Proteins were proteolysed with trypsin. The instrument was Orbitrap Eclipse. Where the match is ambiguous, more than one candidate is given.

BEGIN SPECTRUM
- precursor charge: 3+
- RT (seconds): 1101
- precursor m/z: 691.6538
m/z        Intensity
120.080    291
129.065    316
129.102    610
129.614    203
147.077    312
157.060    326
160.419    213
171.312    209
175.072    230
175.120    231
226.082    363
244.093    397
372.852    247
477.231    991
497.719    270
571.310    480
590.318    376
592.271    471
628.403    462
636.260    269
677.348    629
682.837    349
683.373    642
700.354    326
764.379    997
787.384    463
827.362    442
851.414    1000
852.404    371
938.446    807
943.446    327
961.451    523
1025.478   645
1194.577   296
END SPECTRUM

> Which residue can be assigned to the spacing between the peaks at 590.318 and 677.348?
The spacing of 87.030 matches serine (S), whose residue mass is 87.032.

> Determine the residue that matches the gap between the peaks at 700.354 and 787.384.
The interval measures 87.030 and matches serine (S), residue mass 87.032.

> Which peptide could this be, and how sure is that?
KVDVEESSSSSSSSSLSNEK, 99%

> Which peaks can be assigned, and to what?
851.414 y8, 764.379 y7, 477.231 y4, 938.446 y9, 1025.478 y10, 677.348 y6, 129.102 y1-H2O, 961.451 b9, 571.310 b5, 787.384 b7, 244.093 int. NE, 590.318 y5, 226.082 int. NE-H2O, 943.446 b9-H2O, 157.060 int. SS-H2O, 700.354 b6, 147.077 int. SS-CO, 175.072 int. SS